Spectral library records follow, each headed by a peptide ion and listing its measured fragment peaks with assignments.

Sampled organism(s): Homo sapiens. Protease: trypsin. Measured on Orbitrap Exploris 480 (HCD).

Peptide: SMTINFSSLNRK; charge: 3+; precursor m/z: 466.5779
120.081 Th / 0.45 <imm F>
129.066 Th / 0.09
129.102 Th / 0.10 <y1-H2O+>
130.086 Th / 0.03 <y1-NH3+>
136.076 Th / 0.11
143.082 Th / 1.00
143.117 Th / 0.04
147.113 Th / 0.05 <y1+>
159.091 Th / 0.04
165.102 Th / 0.05
169.134 Th / 0.05
175.119 Th / 0.13
183.113 Th / 0.03
185.165 Th / 0.06
187.144 Th / 0.69 <int. TI-CO>
189.066 Th / 0.10
191.085 Th / 0.50 <a2+>
197.128 Th / 0.05 <int. TI-H2O>
213.160 Th / 0.03
215.139 Th / 0.15 <int. TI>
219.079 Th / 0.12 <b2+>
228.135 Th / 0.06 <int. IN>
228.484 Th / 0.04
232.140 Th / 0.04
234.123 Th / 0.14 <int. NF-CO>
244.166 Th / 0.04
262.119 Th / 0.05 <int. NF>
272.174 Th / 0.03
276.135 Th / 0.06
288.204 Th / 0.04
302.117 Th / 0.03 <b3-H2O+>
329.182 Th / 0.09 <int. TIN>
352.707 Th / 0.04 <y6++>
387.271 Th / 0.03
417.256 Th / 0.07 <y3+>
426.240 Th / 0.05 <y7++>
431.232 Th / 0.03
458.235 Th / 0.04
474.747 Th / 0.04 <y8-NH3++>
483.261 Th / 0.12 <y8++>
489.278 Th / 0.05
501.316 Th / 0.07
530.342 Th / 0.08 <y4+>
539.803 Th / 0.05 <y9++>
559.314 Th / 0.05
576.306 Th / 0.07
588.345 Th / 0.19
590.330 Th / 0.06 <y10++>
600.343 Th / 0.04 <y5-NH3+>
607.320 Th / 0.04
617.373 Th / 0.22 <y5+>
643.346 Th / 0.06
656.408 Th / 0.04
658.389 Th / 0.10
687.386 Th / 0.04
704.404 Th / 0.41 <y6+>
720.406 Th / 0.04
723.377 Th / 0.03
804.400 Th / 0.06
837.422 Th / 0.07
851.474 Th / 0.23 <y7+>
948.489 Th / 0.10 <y8-NH3+>
965.514 Th / 0.45 <y8+>
976.485 Th / 0.03
How sure: confident

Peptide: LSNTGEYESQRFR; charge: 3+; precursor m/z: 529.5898
120.081 Th / 0.22 <imm F>
129.102 Th / 0.68
130.086 Th / 0.12
136.076 Th / 0.19 <imm Y>
147.113 Th / 0.13
155.118 Th / 0.06
158.093 Th / 0.07 <y1-NH3+>
159.076 Th / 0.07 <int. TG>
166.061 Th / 0.07
173.128 Th / 0.23 <a2+>
175.119 Th / 0.28 <y1+>
195.088 Th / 0.10
201.123 Th / 0.14 <b2+>
202.082 Th / 0.06 <int. SN>
216.097 Th / 0.07 <int. NT>
223.108 Th / 0.07
228.458 Th / 0.11
232.141 Th / 0.08
233.130 Th / 0.06
239.114 Th / 0.33
241.130 Th / 0.05
245.126 Th / 0.06
251.150 Th / 0.06
262.151 Th / 0.09
347.193 Th / 0.07 <y5++>
362.204 Th / 0.37
368.208 Th / 0.25
394.555 Th / 0.44
400.559 Th / 0.17
409.219 Th / 0.18
457.210 Th / 0.06
472.285 Th / 0.06
480.258 Th / 0.29
493.245 Th / 0.22 <y7++>
509.285 Th / 0.12
542.803 Th / 0.06
551.291 Th / 0.07
551.809 Th / 0.38
557.765 Th / 0.07 <y8++>
586.277 Th / 0.38 <y9++>
600.337 Th / 0.13
608.314 Th / 0.16
611.323 Th / 0.08
626.325 Th / 0.24
628.294 Th / 0.08 <y10-NH3++>
634.347 Th / 0.06
636.801 Th / 0.28 <y10++>
676.350 Th / 0.11 <y5-NH3+>
684.398 Th / 0.10
684.816 Th / 0.06 <y11-H2O++>
685.308 Th / 0.15 <y11-NH3++>
693.822 Th / 0.65 <y11++>
703.882 Th / 0.11
705.397 Th / 0.08
719.821 Th / 0.05
723.389 Th / 0.07
728.325 Th / 0.14
728.825 Th / 0.29 <y12-NH3++>
737.338 Th / 1.00 <y12++>
742.339 Th / 0.05
805.401 Th / 0.09 <y6-NH3+>
968.448 Th / 0.10 <y7-NH3+>
1014.534 Th / 0.05
1154.515 Th / 0.06 <y9-NH3+>
How sure: confident

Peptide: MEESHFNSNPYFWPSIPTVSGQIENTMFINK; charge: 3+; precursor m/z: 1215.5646
120.081 Th / 0.22 <imm F>
129.102 Th / 0.08 <y1-H2O+>
130.065 Th / 0.07
132.081 Th / 0.07
159.092 Th / 0.63 <imm W>
167.081 Th / 0.23 <int. PS-H2O>
181.097 Th / 0.13 <int. PT-H2O>
185.092 Th / 0.14 <int. PS>
199.108 Th / 0.09 <int. PT>
228.470 Th / 0.26
233.128 Th / 0.14 <int. PY-CO>
261.124 Th / 0.11 <int. PY>
261.156 Th / 0.26 <y2+>
270.182 Th / 0.08
280.165 Th / 0.30 <int. PSI-H2O>
298.176 Th / 0.14 <int. PSI>
334.155 Th / 0.09 <int. FW>
353.160 Th / 0.21 <int. WPS-H2O>
371.171 Th / 0.08 <int. WPS>
374.239 Th / 0.10 <y3+>
408.189 Th / 0.12 <int. PYF>
466.245 Th / 0.07
521.310 Th / 0.15 <y4+>
538.708 Th / 0.12 <b9++>
570.289 Th / 0.07 <int. PTVSGQ>
587.233 Th / 0.16 <b10++>
614.226 Th / 0.07 <b5+>
646.261 Th / 0.06
654.766 Th / 0.15
668.766 Th / 0.08 <b11++>
683.377 Th / 0.10
742.296 Th / 0.11 <b12++>
753.394 Th / 0.07 <y6+>
761.293 Th / 0.13 <b6+>
812.412 Th / 0.07
835.339 Th / 0.11 <b13++>
839.928 Th / 0.29 <y15++>
867.443 Th / 0.16 <y7+>
875.336 Th / 0.11 <b7+>
962.372 Th / 0.12 <b8+>
988.515 Th / 0.09 <y18++>
996.477 Th / 0.20 <y8+>
1027.509 Th / 0.07
1058.392 Th / 0.16 <b9-H2O+>
1076.409 Th / 0.65 <b9+>
1081.550 Th / 0.07 <y19++>
1109.571 Th / 0.16 <y9+>
1294.643 Th / 0.21 <y11+>
1336.518 Th / 0.27 <b11+>
1381.677 Th / 0.34 <y12+>
1418.701 Th / 0.09
1455.597 Th / 0.17 <a12+>
1456.626 Th / 0.08
1466.574 Th / 0.08 <b12-NH3+>
1480.740 Th / 0.08 <y13+>
1483.593 Th / 0.67 <b12+>
1641.687 Th / 0.12 <a13+>
1661.826 Th / 0.10 <y15-NH3+>
1669.672 Th / 0.35 <b13+>
1678.851 Th / 1.00 <y15+>
1679.831 Th / 0.59
1680.796 Th / 0.19
1976.010 Th / 0.17 <y18+>
1977.047 Th / 0.14
How sure: confident

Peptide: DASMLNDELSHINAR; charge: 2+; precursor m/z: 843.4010
129.102 Th / 0.95
130.065 Th / 0.08
136.076 Th / 0.18
166.086 Th / 0.48
169.097 Th / 0.10
169.134 Th / 0.17
175.119 Th / 0.25 <y1+>
183.150 Th / 0.13
186.124 Th / 0.20
187.071 Th / 0.11 <b2+>
197.130 Th / 0.12
211.145 Th / 0.10
226.155 Th / 0.09
228.478 Th / 0.42
230.084 Th / 0.17
233.129 Th / 0.13
235.119 Th / 0.14
246.153 Th / 0.10 <y2+>
247.111 Th / 1.00
247.143 Th / 0.09
256.093 Th / 0.23 <b3-H2O+>
261.124 Th / 0.18
272.172 Th / 0.09
274.104 Th / 0.39 <b3+>
274.155 Th / 0.09
292.164 Th / 0.11
342.175 Th / 0.09
360.196 Th / 0.44 <y3+>
363.177 Th / 0.11
387.131 Th / 0.14 <b4-H2O+>
443.233 Th / 0.08
447.201 Th / 0.13
473.284 Th / 0.12 <y4+>
560.313 Th / 0.21
564.786 Th / 0.19
565.287 Th / 0.28
585.317 Th / 0.16
586.347 Th / 0.08
610.343 Th / 0.12 <y5+>
697.377 Th / 0.27 <y6+>
750.372 Th / 0.08 <y13++>
809.377 Th / 0.18
810.440 Th / 0.18
834.393 Th / 0.09 <precursor-H2O++>
939.490 Th / 0.17 <y8+>
947.496 Th / 0.15
960.482 Th / 0.08
961.481 Th / 0.12
972.469 Th / 0.09
1019.502 Th / 0.12
1054.530 Th / 0.23 <y9+>
1096.577 Th / 0.19
1100.530 Th / 0.09
1128.569 Th / 0.51
1129.567 Th / 0.91
1151.545 Th / 0.11 <y10-NH3+>
1168.570 Th / 0.56 <y10+>
1169.559 Th / 0.22
1264.611 Th / 0.09
1281.666 Th / 0.26 <y11+>
1324.690 Th / 0.40
1325.685 Th / 0.98
1393.686 Th / 0.14
1438.791 Th / 0.10
How sure: confident

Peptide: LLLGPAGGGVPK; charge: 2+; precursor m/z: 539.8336
120.081 Th / 0.64
129.102 Th / 0.31 <y1-H2O+>
130.065 Th / 0.10
130.086 Th / 0.12 <y1-NH3+>
136.076 Th / 0.24
141.102 Th / 0.05 <int. PA-CO>
147.113 Th / 0.19 <y1+>
155.082 Th / 0.05 <int. GP>
157.134 Th / 0.35
159.092 Th / 0.06
164.111 Th / 0.05
167.093 Th / 0.05
169.098 Th / 0.05 <int. PA>
171.113 Th / 0.05 <int. LG>
175.119 Th / 0.11
185.129 Th / 0.08
186.088 Th / 0.05 <int. AGG>
195.088 Th / 0.08
195.150 Th / 0.05
199.181 Th / 1.00 <a2+>
226.121 Th / 0.06 <int. GPA>
226.154 Th / 0.05 <y2-H2O+>
227.176 Th / 0.68 <b2+>
228.457 Th / 0.06
239.114 Th / 0.18
240.136 Th / 0.05
244.166 Th / 0.30 <y2+>
246.182 Th / 0.06
258.144 Th / 0.07
284.197 Th / 0.06 <int. LLG>
297.155 Th / 0.05
301.188 Th / 0.09
315.167 Th / 0.06
332.193 Th / 0.15
340.160 Th / 0.07 <int. PAGGG>
341.698 Th / 0.34 <y8++>
347.229 Th / 0.06
352.200 Th / 0.08
370.209 Th / 0.06 <y9++>
397.186 Th / 0.05
411.235 Th / 0.10
439.232 Th / 0.14 <int. PAGGGV>
462.235 Th / 0.05
468.256 Th / 0.13
478.241 Th / 0.14
479.260 Th / 0.24
488.285 Th / 0.06
496.251 Th / 0.18
514.299 Th / 0.15 <y6+>
580.320 Th / 0.10
581.340 Th / 0.11
585.335 Th / 0.11 <y7+>
591.326 Th / 0.05
609.335 Th / 0.16
610.314 Th / 0.07
651.392 Th / 0.06
679.396 Th / 0.07
682.388 Th / 0.26 <y8+>
715.409 Th / 0.10
739.409 Th / 0.56 <y9+>
779.349 Th / 0.05
852.494 Th / 0.39 <y10+>
861.412 Th / 0.05
1089.483 Th / 0.06
How sure: confident